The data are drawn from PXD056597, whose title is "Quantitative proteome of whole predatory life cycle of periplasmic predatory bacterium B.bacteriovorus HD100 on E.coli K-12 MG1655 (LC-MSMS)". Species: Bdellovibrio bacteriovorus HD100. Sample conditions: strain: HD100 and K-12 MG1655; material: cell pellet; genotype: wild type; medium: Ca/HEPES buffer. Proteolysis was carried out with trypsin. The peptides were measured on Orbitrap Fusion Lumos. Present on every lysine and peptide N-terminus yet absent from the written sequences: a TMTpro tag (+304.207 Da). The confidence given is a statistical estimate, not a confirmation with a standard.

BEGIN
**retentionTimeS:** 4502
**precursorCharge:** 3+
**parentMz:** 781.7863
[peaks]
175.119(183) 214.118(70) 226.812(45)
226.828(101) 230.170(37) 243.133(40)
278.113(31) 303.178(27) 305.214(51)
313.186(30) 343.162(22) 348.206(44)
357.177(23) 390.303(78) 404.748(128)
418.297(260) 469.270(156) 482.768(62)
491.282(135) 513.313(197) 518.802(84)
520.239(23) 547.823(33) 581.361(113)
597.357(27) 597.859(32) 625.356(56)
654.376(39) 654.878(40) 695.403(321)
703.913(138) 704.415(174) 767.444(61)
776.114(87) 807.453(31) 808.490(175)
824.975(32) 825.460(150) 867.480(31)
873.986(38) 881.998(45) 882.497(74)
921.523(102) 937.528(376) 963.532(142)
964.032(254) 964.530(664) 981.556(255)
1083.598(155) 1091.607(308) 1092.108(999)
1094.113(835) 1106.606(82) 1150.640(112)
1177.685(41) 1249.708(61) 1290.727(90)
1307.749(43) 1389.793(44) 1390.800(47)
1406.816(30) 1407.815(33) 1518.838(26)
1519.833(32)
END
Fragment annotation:
175.12 → y1
303.18 → y2
513.31 → y4
981.56 → y8
491.28 → y8 2+
547.82 → y9 2+
597.36 → y10 2+
1307.75 → y11
654.38 → y11 2+
1406.82 → y12
703.91 → y12 2+
824.98 → y14 2+
882.00 → y15 2+
963.53 → y16 2+
418.30 → b1
581.36 → b2
695.40 → b3
808.49 → b4
937.53 → b5
1150.64 → b7
1249.71 → b8
867.48 → y7-NH3
964.53 → y8-NH3
482.77 → y8-NH3 2+
1290.73 → y11-NH3
1389.79 → y12-NH3
1518.84 → y13-NH3
390.30 → a1
776.11 → p-NH3 3+
214.12 → VN internal
243.13 → LE internal
278.11 → YN internal
313.19 → VNV internal
343.16 → EVN internal
357.18 → NLE internal
520.24 → YNLE internal
305.21 → cleaved tag
597.86 → y10 2+ isotope
654.88 → y11 2+ isotope
704.42 → y12 2+ isotope
882.50 → y15 2+ isotope
964.03 → y16 2+ isotope
1390.80 → y12-NH3 isotope
1407.82 → y12 isotope
1519.83 → y13-NH3 isotope
Rank 1: IYNLEVNVIPTNRPIQR (prob. 99%)
Modified residues: only the fixed ones
Formula: C99[13C]7H176N28[15N]2O29
Share of listed intensity explained: 58%
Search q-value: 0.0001
Source protein: Protein translocase subunit SecA (secA, Q6MR29)
Position in protein: 386-402
Taxon: Bdellovibrio bacteriovorus
Precursor neutral mass: 2342.337 Da
Order not fixed by the main ion series: P10-R13, P14-I15